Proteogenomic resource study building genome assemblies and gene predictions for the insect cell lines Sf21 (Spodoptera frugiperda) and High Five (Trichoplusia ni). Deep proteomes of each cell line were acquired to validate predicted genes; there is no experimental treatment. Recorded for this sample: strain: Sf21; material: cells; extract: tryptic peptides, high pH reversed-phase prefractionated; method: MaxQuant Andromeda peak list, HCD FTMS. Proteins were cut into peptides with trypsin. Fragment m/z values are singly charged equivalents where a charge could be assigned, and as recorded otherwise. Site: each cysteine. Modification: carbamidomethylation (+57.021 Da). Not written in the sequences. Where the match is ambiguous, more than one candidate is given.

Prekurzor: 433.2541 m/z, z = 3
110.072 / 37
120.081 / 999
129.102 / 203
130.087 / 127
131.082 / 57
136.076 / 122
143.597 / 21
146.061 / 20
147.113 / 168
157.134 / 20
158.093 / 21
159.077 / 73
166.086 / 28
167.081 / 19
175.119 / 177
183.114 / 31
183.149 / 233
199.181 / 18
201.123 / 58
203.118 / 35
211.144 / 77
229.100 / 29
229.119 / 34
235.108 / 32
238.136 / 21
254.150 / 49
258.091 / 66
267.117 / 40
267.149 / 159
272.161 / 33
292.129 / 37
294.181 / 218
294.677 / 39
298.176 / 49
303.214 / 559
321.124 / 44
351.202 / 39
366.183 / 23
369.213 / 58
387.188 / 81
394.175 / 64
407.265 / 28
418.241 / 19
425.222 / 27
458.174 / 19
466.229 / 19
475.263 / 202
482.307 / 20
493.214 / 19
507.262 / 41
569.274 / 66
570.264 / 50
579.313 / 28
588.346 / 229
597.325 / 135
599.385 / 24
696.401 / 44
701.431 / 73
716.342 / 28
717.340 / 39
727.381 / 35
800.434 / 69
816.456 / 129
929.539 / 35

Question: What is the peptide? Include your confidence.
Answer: PLSALDILGDKR 99%

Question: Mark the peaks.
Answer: 143.597 -> y(2)-17^2 | 158.093 -> y(1)-17 | 175.119 -> y(1) | 183.149 -> a(2) | 211.144 -> b(2) | 238.136 -> y(4)^2 | 254.150 -> int(LSA-18) | 272.161 -> int(LSA) | 294.677 -> y(5)^2 | 298.176 -> b(3) | 303.214 -> y(2) | 351.202 -> b(4)-18 | 369.213 -> b(4) | 387.188 -> int(SALD) | 418.241 -> y(3) | 475.263 -> y(4) | 579.313 -> b(6)-18 | 588.346 -> y(5) | 597.325 -> b(6) | 701.431 -> y(6) | 816.456 -> y(7) | 929.539 -> y(8)

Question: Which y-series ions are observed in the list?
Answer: y1, y2, y3, y4, y5, y6, y7 and y8.

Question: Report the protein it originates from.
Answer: RNA helicase (LOC118275766, A0A9R0DQG3, Spodoptera frugiperda), residues 681 to 692 (other genes whose proteins hold it: 1).